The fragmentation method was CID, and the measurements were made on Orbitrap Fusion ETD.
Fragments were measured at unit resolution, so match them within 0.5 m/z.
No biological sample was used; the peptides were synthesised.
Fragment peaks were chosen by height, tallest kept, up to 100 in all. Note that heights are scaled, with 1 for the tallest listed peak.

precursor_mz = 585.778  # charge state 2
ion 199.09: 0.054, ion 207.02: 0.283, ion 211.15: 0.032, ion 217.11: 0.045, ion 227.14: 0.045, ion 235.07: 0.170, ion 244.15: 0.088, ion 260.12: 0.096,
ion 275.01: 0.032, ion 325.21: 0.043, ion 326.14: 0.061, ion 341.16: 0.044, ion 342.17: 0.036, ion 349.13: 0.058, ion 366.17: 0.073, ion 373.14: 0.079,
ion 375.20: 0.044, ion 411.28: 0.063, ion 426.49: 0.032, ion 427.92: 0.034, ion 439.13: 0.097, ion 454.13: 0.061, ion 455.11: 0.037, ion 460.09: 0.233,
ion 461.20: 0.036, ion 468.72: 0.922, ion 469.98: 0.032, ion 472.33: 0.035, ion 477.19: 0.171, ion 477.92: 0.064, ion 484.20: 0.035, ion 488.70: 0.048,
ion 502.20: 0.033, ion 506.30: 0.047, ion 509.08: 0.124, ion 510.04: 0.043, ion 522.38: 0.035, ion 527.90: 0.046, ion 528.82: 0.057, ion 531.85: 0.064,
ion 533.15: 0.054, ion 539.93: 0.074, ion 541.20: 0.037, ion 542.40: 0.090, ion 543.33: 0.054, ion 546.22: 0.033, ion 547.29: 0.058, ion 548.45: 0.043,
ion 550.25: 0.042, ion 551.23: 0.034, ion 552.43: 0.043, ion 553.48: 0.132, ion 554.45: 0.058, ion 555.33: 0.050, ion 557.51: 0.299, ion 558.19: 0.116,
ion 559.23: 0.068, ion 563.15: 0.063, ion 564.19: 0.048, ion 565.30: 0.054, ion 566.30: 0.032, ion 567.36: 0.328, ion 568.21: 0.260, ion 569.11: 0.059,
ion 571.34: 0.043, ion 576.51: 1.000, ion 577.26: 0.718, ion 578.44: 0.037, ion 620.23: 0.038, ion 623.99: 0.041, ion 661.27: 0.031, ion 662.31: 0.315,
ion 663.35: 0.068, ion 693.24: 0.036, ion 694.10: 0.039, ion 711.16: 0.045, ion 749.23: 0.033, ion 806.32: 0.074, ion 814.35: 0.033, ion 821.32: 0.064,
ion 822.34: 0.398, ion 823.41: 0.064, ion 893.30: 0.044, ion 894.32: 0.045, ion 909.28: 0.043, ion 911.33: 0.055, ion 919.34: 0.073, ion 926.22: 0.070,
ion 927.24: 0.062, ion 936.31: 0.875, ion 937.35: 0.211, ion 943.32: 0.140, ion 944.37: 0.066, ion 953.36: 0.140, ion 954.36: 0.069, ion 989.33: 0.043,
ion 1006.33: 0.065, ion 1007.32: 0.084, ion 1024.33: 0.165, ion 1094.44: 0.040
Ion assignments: 576.51 is prec-H2O++, 468.72 is y8++, 936.31 is y8+, 822.34 is y7+, 662.31 is y6+, 207.02 is a2+, 460.09 is y4+, 937.35 is y8+ 13C, 235.07 is b2+, 1024.33 is b9+, 509.08 is b4+, 260.12 is y2+, 542.40 is y9++, 1007.32 is b9-NH3+, 373.14 is y3+, 919.34 is y8-NH3+, 663.35 is y6+ 13C, 1006.33 is b9-H2O+, 823.41 is y7+ 13C, 547.29 is y5+, 349.13 is b3+, 911.33 is b8+, 711.16 is b6+, 217.11 is b2-H2O+, 894.32 is b8-NH3+, 893.30 is b8-H2O+, 510.04 is b4+ 13C, 694.10 is b6-NH3+, 693.24 is b6-H2O+, 461.20 is y4+ 13C
Candidate peptides: {"SFNC[Carbamidomethyl]N[Deamidated]SSLIK": "high"}
Chemical formula: C49H79N13O18S
Monoisotopic mass: 1169.5387 Da
Bonds covered: 9 of 9
Observed mass: 1169.541 Da